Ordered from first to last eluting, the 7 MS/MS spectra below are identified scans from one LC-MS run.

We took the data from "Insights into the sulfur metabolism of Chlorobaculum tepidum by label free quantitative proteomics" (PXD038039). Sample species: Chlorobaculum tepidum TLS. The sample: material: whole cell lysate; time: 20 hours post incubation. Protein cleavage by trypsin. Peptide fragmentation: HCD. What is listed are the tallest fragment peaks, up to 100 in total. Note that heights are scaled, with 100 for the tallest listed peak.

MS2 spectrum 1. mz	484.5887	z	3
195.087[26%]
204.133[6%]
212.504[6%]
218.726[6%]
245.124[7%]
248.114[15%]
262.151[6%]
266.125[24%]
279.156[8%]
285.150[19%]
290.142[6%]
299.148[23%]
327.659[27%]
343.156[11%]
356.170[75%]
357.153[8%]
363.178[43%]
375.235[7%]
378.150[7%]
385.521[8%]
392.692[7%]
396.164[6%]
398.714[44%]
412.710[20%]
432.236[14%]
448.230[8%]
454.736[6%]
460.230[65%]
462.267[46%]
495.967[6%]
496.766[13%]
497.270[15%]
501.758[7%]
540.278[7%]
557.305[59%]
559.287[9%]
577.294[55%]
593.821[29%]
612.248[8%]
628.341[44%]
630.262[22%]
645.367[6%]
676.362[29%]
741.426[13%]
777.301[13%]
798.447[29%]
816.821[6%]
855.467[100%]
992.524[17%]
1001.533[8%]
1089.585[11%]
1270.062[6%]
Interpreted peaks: {"290.142": "y2", "557.305": "y5", "279.156": "y5++", "628.341": "y6", "741.426": "y7", "798.447": "y8", "855.467": "y9", "1089.585": "y11", "593.821": "y12++", "195.087": "b2", "266.125": "b3", "363.178": "b4", "460.230": "b5", "299.148": "b6++", "327.659": "b7++", "356.170": "b8++", "412.710": "b9++", "448.230": "b10++", "540.278": "y5-NH3", "248.114": "b3-H2O", "432.236": "a5"}
Sequence: HGAPPHGGIAPGLDR 0.99
Bond coverage: 10 of 14 | Source protein: Aspartate--tRNA(Asp/Asn) ligase (aspS, Q8KCT7) | Measured neutral mass: 1450.744 Da
Probably co-isolated: FSHGGSGM(ox)VDSISR [z=3] - y2 262.151, y3 375.235, y4 462.267, y5 577.294, b7 630.262, y6 676.362, b8 777.301

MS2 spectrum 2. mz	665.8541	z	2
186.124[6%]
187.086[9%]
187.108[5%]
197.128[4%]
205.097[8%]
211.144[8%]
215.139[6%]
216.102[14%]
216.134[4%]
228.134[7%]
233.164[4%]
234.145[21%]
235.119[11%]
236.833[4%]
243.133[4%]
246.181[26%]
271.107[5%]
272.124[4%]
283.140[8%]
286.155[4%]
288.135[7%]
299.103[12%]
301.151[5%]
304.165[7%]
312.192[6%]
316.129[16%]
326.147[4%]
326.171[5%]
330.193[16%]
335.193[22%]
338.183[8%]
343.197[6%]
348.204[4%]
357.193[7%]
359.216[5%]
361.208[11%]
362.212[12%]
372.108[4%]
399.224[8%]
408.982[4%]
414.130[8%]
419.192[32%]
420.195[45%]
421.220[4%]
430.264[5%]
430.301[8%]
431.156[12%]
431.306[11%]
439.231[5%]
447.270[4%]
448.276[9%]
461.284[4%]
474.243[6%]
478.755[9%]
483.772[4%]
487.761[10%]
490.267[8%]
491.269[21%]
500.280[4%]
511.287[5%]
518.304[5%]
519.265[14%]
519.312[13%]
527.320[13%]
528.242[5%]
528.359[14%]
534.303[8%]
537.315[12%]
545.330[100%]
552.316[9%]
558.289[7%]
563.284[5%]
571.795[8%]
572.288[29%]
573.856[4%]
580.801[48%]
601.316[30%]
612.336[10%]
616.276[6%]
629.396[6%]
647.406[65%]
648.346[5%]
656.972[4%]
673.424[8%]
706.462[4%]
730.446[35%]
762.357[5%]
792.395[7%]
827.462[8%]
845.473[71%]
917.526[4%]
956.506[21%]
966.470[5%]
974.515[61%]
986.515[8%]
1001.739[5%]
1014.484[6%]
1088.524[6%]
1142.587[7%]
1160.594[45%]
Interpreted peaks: {"234.145": "y2", "335.193": "y3", "448.276": "y4", "545.330": "y5", "673.424": "y6", "730.446": "y7", "845.473": "y8", "974.515": "y9", "487.761": "y9++", "1160.594": "y10", "580.801": "y10++", "357.193": "b3", "216.134": "y2-H2O", "430.264": "y4-H2O", "527.320": "y5-H2O", "827.462": "y8-H2O", "956.506": "y9-H2O", "478.755": "y9-H2O++", "1142.587": "y10-H2O", "571.795": "y10-H2O++", "572.288": "y10-NH3++", "186.124": "internal-GK", "197.128": "internal-LT-H2O", "211.144": "internal-PL", "215.139": "internal-LT", "286.155": "internal-VW", "288.135": "internal-WE-CO", "301.151": "internal-DGK", "312.192": "internal-PLT", "316.129": "internal-WE", "399.224": "internal-PLTS", "431.156": "internal-WED"}
Sequence: AVWEDGKPLTSK 0.99
Bond coverage: 9 of 11 | Source protein: Peptide ABC transporter, periplasmic peptide-binding protein, putative (CT1420, Q8KCJ8) | Measured neutral mass: 1329.694 Da

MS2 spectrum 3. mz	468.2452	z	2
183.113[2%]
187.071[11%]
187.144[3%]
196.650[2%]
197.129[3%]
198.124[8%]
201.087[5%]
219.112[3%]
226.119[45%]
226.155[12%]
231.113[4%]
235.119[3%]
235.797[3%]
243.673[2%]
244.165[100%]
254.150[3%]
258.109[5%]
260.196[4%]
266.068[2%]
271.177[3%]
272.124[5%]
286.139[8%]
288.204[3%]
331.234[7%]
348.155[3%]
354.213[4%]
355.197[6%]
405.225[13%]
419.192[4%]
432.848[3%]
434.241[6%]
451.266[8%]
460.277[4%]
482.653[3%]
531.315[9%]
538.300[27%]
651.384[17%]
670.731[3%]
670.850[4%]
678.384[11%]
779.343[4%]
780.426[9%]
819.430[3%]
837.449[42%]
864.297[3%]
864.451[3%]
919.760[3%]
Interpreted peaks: {"260.196": "y2", "331.234": "y3", "460.277": "y4", "531.315": "y5", "678.384": "y6", "864.451": "y8", "258.109": "b3"}
Sequence: AGEFAEALK 0.90
Bond coverage: 6 of 8 | Source protein: CRISPR-associated protein, CT1976 family (CT1976, Q8KB22) | Measured neutral mass: 934.476 Da
Probably co-isolated: VGEISYIR [z=2] - b3 286.139, y2 288.204, y3 451.266, y4 538.300, y5 651.384, y6 780.426, y7 837.449

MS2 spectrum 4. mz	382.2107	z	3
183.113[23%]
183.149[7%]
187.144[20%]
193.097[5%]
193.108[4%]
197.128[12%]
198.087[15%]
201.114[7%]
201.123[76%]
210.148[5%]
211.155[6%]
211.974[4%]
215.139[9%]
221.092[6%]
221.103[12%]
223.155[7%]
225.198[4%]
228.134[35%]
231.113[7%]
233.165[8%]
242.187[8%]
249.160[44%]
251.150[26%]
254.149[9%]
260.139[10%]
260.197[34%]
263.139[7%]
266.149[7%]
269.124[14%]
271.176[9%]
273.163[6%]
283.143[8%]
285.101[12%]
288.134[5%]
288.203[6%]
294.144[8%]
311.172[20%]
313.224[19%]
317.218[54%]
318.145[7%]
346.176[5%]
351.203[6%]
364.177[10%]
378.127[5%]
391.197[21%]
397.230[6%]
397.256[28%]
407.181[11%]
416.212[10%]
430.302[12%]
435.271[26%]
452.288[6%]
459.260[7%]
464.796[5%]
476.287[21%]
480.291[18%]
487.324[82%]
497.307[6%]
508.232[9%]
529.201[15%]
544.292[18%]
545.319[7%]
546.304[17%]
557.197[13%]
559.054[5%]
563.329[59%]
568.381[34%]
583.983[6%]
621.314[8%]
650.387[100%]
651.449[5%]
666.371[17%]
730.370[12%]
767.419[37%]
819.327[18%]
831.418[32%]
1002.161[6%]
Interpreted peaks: {"260.197": "y2", "397.256": "y3", "544.292": "y4", "730.370": "y5", "831.418": "y6", "416.212": "y6++", "215.139": "b2", "242.187": "y2-H2O", "480.291": "y4-CH4SO", "666.371": "y5-CH4SO", "767.419": "y6-CH4SO", "197.128": "b2-H2O", "187.144": "a2"}
Sequence: LTVTWM(ox)HLK 0.90
Bond coverage: 6 of 8 | Source protein: Zinc metalloprotease (CT0124, Q8KG44) | Measured neutral mass: 1143.610 Da
Probably co-isolated: IYGLGLK [z=2] - y3 317.218, y4 430.302, y5 487.324, y6 650.387

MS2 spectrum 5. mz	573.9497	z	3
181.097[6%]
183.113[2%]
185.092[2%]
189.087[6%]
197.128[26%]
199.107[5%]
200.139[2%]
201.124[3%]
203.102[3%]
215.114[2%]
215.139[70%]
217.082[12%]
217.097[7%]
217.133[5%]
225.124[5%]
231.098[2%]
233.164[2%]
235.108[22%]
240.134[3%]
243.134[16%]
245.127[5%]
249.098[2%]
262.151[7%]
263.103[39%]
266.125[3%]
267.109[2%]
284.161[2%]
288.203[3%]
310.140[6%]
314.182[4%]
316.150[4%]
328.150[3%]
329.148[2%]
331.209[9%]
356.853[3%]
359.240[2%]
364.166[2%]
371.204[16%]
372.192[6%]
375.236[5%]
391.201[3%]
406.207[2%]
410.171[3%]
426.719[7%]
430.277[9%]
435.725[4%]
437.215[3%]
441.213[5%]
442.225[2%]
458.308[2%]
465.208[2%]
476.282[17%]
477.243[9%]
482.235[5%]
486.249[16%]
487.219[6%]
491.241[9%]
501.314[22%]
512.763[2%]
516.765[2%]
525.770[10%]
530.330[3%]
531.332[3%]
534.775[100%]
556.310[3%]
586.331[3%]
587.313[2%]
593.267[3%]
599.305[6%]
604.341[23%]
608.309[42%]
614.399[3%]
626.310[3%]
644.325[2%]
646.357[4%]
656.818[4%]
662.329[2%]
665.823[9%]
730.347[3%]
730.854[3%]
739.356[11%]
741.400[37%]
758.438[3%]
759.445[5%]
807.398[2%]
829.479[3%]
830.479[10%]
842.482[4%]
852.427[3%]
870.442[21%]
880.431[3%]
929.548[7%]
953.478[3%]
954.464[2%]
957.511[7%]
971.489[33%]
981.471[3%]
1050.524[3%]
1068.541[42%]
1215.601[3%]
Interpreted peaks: {"262.151": "y2", "375.236": "y3", "476.282": "y4", "604.341": "y5", "741.400": "y6", "371.204": "y6++", "870.442": "y7", "435.725": "y7++", "971.489": "y8", "486.249": "y8++", "1068.541": "y9", "534.775": "y9++", "1215.601": "y10", "608.309": "y10++", "665.823": "y11++", "739.356": "y12++", "243.134": "b2", "245.127": "y2-NH3", "586.331": "y5-H2O", "587.313": "y5-NH3", "852.427": "y7-H2O", "426.719": "y7-H2O++", "953.478": "y8-H2O", "954.464": "y8-NH3", "477.243": "y8-H2O++", "1050.524": "y9-H2O", "525.770": "y9-H2O++", "599.305": "y10-H2O++", "656.818": "y11-H2O++", "730.347": "y12-H2O++", "225.124": "b2-H2O", "372.192": "b3-H2O", "487.219": "b4-H2O", "215.139": "a2", "181.097": "internal-PT-H2O", "183.113": "internal-LS-H2O", "199.107": "internal-PT", "201.124": "internal-LS", "203.102": "internal-TE-CO", "231.098": "internal-TE", "235.108": "internal-FD-CO", "249.098": "internal-EH-H2O", "263.103": "internal-FD", "266.125": "internal-HQ", "267.109": "internal-EH", "310.140": "internal-PTE-H2O", "328.150": "internal-PTE", "410.171": "internal-FDF", "465.208": "internal-PTEH", "593.267": "internal-PTEHQ", "730.854": "y12-H2O++ iso1"}
Sequence: EIFDFPTEHQTLSR 0.99
Bond coverage: 11 of 13 | Source protein: Adenylosuccinate synthetase (purA, Q8KAK6) | Measured neutral mass: 1718.827 Da
Probably co-isolated: SEVALDLIER [z=2] - b2 217.082, b3 316.150, y4 530.330, y6 758.438, y7 829.479

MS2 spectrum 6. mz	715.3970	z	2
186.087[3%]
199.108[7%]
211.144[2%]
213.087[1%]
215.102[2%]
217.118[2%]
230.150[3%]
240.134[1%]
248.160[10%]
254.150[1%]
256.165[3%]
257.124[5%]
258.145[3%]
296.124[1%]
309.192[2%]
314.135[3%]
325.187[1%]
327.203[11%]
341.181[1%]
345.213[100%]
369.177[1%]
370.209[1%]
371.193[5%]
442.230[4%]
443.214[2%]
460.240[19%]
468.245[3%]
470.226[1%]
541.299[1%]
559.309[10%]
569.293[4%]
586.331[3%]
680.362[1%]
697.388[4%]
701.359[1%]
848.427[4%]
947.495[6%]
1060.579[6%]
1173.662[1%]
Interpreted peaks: {"586.331": "y5", "701.359": "y6", "848.427": "y7", "947.495": "y8", "1060.579": "y9", "1173.662": "y10", "186.087": "b2", "257.124": "b3", "370.209": "b4"}
Sequence: GQAIIVFDSVQPR 0.90
Bond coverage: 7 of 12 | Source protein: Membrane fusion protein, putative (CT0464, Q8KF67) | Measured neutral mass: 1428.779 Da

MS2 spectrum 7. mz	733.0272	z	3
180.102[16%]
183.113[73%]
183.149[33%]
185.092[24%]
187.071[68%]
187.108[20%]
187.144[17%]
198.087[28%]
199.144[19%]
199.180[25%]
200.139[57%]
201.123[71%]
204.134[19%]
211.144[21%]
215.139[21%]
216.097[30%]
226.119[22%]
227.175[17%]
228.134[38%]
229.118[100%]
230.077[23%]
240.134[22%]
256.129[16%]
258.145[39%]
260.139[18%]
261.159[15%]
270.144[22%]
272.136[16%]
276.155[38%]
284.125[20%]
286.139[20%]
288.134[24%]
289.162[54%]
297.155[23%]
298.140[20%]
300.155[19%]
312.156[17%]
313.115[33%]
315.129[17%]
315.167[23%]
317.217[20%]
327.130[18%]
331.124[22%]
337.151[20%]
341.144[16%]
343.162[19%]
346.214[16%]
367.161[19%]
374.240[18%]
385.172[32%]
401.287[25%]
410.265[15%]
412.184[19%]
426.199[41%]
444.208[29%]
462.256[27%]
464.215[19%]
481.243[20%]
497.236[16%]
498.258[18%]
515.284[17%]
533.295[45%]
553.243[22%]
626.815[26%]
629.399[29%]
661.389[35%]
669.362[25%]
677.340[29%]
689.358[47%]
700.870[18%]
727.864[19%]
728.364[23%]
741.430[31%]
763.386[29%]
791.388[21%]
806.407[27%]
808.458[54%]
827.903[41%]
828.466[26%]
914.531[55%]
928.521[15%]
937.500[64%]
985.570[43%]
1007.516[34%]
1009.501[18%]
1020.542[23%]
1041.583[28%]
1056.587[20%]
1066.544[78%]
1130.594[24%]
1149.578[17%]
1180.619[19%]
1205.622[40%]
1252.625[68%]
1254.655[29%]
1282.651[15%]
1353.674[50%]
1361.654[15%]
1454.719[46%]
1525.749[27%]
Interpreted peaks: {"276.155": "y2", "462.256": "y4", "533.295": "y5", "661.389": "y6", "808.458": "y7", "937.500": "y8", "1066.544": "y9", "1252.625": "y10", "626.815": "y10++", "1353.674": "y11", "677.340": "y11++", "1454.719": "y12", "727.864": "y12++", "1525.749": "y13", "763.386": "y13++", "827.903": "y14++", "229.118": "b2", "343.162": "b3", "444.208": "b4", "258.145": "y2-H2O", "515.284": "y5-H2O", "426.199": "b4-H2O", "201.123": "a2", "315.167": "a3", "300.155": "internal-VEA", "313.115": "internal-DNT-H2O", "331.124": "internal-DNT", "728.364": "y12++ iso1"}
Sequence: LDNTVEATTWEEFKASVEK 0.99
Bond coverage: 15 of 18 | Source protein: Proline--tRNA ligase (proS, Q8KCD1) | Measured neutral mass: 2196.060 Da